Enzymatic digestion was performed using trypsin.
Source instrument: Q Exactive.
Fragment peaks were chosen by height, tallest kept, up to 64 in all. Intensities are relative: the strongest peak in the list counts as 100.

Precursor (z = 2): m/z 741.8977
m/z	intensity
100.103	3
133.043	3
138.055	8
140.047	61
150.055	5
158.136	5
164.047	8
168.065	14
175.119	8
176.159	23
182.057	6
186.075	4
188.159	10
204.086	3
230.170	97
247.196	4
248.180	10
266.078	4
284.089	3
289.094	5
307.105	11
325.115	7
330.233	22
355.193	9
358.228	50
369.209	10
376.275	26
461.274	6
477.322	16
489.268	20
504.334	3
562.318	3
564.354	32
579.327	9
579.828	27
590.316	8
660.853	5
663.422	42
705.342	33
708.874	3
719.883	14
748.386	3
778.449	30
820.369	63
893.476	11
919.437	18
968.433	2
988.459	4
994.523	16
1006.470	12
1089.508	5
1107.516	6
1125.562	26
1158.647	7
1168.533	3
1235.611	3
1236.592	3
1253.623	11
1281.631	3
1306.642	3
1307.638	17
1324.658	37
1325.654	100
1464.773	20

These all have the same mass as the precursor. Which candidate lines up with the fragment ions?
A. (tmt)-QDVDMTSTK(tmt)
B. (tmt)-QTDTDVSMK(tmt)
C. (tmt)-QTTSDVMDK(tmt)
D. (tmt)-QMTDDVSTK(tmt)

Answer D: (tmt)-QMTDDVSTK(tmt). Looking at matched b and y ions, we get 8 for A, 4 for B, 4 for C and 16 for D.

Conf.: 99%
Annotated peaks:
tag ion: 230.170
a1: 330.233
b1: 358.228
y1: 376.275
a2: 461.274
y2: 477.322
b2: 489.268
a3: 562.318
y3: 564.354
b3: 590.316
y4: 663.422
b4: 705.342
y5: 778.449
b5: 820.369
y6: 893.476
b6: 919.437
b7-H2O: 988.459
y7: 994.523
b7: 1006.470
b8-H2O: 1089.508
b8: 1107.516
y8: 1125.562